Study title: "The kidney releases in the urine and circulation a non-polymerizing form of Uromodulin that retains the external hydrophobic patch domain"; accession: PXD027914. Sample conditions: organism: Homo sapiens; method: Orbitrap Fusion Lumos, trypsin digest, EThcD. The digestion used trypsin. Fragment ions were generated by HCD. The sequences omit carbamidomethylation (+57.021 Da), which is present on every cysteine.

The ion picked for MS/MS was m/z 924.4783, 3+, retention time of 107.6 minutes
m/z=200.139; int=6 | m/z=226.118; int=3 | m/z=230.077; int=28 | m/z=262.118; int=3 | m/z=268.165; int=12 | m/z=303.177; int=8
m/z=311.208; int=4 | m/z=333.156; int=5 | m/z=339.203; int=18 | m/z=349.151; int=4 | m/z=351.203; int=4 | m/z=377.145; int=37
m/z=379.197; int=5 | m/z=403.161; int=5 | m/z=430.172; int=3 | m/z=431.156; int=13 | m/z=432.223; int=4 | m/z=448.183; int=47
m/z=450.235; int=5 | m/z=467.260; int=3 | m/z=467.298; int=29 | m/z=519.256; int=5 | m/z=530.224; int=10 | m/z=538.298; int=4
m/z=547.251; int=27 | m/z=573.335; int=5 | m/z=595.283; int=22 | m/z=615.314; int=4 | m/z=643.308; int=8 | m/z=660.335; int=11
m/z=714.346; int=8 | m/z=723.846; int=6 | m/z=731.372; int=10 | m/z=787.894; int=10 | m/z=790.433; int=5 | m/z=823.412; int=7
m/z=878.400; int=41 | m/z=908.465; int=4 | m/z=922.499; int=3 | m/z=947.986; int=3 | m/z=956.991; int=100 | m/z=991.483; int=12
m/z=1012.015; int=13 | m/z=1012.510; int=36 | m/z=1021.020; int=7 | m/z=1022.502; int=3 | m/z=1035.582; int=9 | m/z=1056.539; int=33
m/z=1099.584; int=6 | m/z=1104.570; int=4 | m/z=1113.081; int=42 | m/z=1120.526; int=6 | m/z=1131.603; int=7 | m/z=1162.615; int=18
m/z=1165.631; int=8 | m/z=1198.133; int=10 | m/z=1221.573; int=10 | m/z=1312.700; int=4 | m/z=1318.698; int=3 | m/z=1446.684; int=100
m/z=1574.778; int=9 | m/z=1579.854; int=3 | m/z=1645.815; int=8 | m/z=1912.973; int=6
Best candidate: DNFAVLAQPGIAKPQTELPADYEQR
Chance of being right: 90%
Mods: none | Explained intensity: 90%
Assignments: 200.139 -> int. AK, 226.118 -> int. QP, 230.077 -> b2, 262.118 -> int. NF, 268.165 -> int. PGI, 303.177 -> y2, 333.156 -> int. NFA, 339.203 -> int. PGIA, 349.151 -> a3, 377.145 -> b3, 430.172 -> b4-H2O, 431.156 -> b4-NH3, 432.223 -> y3, 448.183 -> b4, 467.298 -> int. PGIAK, 519.256 -> a5, 530.224 -> b5-NH3, 547.251 -> b5, 595.283 -> y4, 643.308 -> b6-NH3, 660.335 -> b6, 714.346 -> b7-NH3, 723.846 -> y12(2+), 731.372 -> b7, 787.894 -> y13(2+), 823.412 -> y14(2+), 878.400 -> y7, 908.465 -> y16(2+), 947.986 -> y17-H2O(2+), 956.991 -> y17(2+), 991.483 -> y8, 1012.015 -> y18-H2O(2+), 1012.510 -> y18-NH3(2+), 1021.020 -> y18(2+), 1056.539 -> y19(2+), 1104.570 -> y20-NH3(2+), 1113.081 -> y20(2+), 1120.526 -> y9, 1162.615 -> y21(2+), 1198.133 -> y22(2+), 1221.573 -> y10, 1446.684 -> y12, 1574.778 -> y13, 1645.815 -> y14, 1912.973 -> y17